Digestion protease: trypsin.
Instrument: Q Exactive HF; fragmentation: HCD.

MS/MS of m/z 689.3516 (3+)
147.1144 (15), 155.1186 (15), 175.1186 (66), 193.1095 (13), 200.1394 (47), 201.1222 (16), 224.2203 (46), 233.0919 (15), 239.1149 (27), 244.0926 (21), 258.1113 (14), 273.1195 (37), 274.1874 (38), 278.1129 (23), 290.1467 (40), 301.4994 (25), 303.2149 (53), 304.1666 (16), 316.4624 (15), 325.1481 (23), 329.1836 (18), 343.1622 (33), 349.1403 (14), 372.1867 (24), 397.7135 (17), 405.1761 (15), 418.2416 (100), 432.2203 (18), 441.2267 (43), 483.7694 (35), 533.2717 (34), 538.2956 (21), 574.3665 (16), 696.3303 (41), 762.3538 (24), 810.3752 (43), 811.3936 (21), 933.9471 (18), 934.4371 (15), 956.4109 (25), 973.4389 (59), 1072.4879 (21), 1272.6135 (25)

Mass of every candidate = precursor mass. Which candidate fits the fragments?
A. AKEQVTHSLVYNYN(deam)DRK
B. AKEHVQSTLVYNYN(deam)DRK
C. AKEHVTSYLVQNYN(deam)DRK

A; AKEQVTHSLVYNYN(deam)DRK.

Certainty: 0.99
Labelled peaks: 147.11 (y1); 303.21 (y2); 418.24 (y3); 533.27 (y4); 696.33 (y5); 810.38 (y6); 973.44 (y7); 1072.49 (y8); 1272.61 (y10); 933.95 (y15^2+); 200.14 (b2); 329.18 (b3); 397.71 (b7^2+); 441.23 (b8^2+); 956.41 (y7-NH3); 538.30 (b5-H2O); 432.22 (b8-H2O^2+); 201.12 (int(VT)); 239.11 (int(TH)); 258.11 (int(EQ)); 278.11 (int(YN))